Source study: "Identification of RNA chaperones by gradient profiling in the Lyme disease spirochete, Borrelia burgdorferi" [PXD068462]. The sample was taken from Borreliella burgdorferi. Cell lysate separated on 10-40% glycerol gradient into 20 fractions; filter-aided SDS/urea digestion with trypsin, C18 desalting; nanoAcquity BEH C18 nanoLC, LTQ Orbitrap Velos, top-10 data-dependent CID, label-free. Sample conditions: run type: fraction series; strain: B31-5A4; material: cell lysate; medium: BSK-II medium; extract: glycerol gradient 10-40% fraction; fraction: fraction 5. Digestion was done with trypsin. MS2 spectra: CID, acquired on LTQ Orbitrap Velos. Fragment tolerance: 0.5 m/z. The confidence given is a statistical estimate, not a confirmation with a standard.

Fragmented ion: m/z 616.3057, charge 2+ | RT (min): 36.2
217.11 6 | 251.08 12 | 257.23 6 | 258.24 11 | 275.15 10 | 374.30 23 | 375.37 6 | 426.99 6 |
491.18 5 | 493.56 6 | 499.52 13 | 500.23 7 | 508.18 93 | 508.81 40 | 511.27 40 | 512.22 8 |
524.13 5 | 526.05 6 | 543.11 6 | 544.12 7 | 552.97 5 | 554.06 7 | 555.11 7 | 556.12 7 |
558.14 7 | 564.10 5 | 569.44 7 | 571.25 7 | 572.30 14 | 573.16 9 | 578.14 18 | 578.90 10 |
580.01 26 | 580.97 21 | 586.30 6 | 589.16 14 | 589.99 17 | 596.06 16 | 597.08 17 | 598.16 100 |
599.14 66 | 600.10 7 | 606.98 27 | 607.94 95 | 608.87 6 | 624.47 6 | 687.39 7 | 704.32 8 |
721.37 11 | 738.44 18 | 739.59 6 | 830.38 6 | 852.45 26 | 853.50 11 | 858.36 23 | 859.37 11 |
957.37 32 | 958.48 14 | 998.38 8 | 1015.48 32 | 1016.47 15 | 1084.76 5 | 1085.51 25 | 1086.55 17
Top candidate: SEYNNLHVQK - 99%
Modified residues: none | Calculated mass: 1230.5993 Da | Mass error: -2.0 ppm | Bond coverage: 8 of 9 | Organism: Borreliella burgdorferi
Fragment assignments: 217.11 b2+ | 257.23 y2-H2O+ | 275.15 y2+ | 374.30 y3+ | 375.37 y3+ iso1 | 508.18 y8++ | 511.27 y4+ | 512.22 y4+ iso1 | 624.47 y5+ | 704.32 b6-NH3+ | 721.37 b6+ or y6-NH3+ | 738.44 y6+ | 739.59 y6+ iso1 | 830.38 a7+ | 852.45 y7+ | 853.50 y7+ iso1 | 858.36 b7+ | 859.37 b7+ iso1 | 957.37 b8+ | 958.48 b8+ iso1 | 1015.48 y8+ | 1016.47 y8+ iso1 | 1085.51 b9+ | 1086.55 b9+ iso1